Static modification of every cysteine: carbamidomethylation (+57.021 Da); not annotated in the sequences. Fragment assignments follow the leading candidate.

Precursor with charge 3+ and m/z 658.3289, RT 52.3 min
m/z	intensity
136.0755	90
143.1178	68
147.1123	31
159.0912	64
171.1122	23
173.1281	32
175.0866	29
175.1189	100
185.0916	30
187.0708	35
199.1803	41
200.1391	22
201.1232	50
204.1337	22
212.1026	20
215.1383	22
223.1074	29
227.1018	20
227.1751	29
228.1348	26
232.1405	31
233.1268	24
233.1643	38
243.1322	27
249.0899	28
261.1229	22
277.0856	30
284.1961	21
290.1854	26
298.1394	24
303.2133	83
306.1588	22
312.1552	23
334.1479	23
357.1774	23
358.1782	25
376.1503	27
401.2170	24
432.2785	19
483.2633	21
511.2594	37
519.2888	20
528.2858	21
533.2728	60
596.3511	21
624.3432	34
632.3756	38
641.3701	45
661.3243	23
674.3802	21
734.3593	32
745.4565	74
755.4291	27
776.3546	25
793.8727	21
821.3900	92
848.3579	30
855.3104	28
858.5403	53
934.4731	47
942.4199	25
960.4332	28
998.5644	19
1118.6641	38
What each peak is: y1 +R = 175.1189; y2 +K = 303.2133; y4 +TD = 519.2888; y5 +L = 632.3756; y6 +L = 745.4565; y7 +I = 858.5403; y9 +PY = 1118.6641; b2 +M[+15.9949]E = 277.0856; b3 +V = 376.1503; b7 = 855.3104; y3-NH3 = 401.2170; b3-CH4SO = 312.1552; a2 = 249.0899; imm Y = 136.0755
Suggested sequence: M[+15.9949]EVSYDNPYILLTDKR
Confidence: high, 99%
Monoisotopic mass: 1971.9612 Da; Explained intensity: 30%; Protein match: Chaperonin GroEL, chloroplastic (groEL, A0T0H6); Measured neutral mass: 1971.965 Da; Residues the ladder does not order: M1-E2, S4-N7, P8-Y9, T13-D14

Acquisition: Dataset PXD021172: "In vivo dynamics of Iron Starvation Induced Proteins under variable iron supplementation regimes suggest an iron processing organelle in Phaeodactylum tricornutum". Species sampled: Phaeodactylum tricornutum. Conditions of this sample: material: cells. For digestion, trypsin was used. Note that the instrument was Q Exactive Plus.